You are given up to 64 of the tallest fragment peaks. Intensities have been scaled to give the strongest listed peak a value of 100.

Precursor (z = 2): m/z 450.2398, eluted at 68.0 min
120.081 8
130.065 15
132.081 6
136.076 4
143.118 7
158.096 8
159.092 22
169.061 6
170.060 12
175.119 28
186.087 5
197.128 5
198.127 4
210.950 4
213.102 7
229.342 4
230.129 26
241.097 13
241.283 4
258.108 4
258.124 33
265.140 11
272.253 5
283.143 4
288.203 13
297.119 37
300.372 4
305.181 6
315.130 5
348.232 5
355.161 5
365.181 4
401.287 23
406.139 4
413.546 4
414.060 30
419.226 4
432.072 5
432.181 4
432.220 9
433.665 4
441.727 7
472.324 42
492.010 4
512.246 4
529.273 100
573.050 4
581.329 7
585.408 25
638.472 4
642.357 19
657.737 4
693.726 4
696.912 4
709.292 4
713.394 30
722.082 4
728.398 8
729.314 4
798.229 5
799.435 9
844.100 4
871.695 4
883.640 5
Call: WALPGAER - confident, 99%
Modifications: none; Monoisotopic mass: 898.4661 Da; Precursor mass error: -1.2 ppm; Share of listed intensity explained: 42%; Bond coverage: 5 of 7; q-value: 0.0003; Protein match: 2-C-methyl-D-erythritol 4-phosphate cytidylyltransferase, chloroplastic (CHLRE_16g679669v5, A8JAC5); Location: 158-165; Precursor neutral mass: 898.465 Da; Residues whose order the peaks leave open: G5-E7
Peaks accounted for:
- 175.119: y1+
- 432.220: y4+
- 529.273: y5+
- 265.140: y5++
- 642.357: y6+
- 713.394: y7+
- 258.124: b2+
- 512.246: y5-NH3+
- 230.129: a2+
- 441.727: p-NH3++
- 258.108: int(GAE)
- 355.161: int(PGAE)
- 159.092: imm(W)

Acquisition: Species: Chlamydomonas reinhardtii. Sample details: material: soluble secretome of mating gametes; extract: SDS-PAGE gel slice, tryptic digest. The protein sample was treated with trypsin for digestion. MS/MS acquired on Orbitrap Fusion.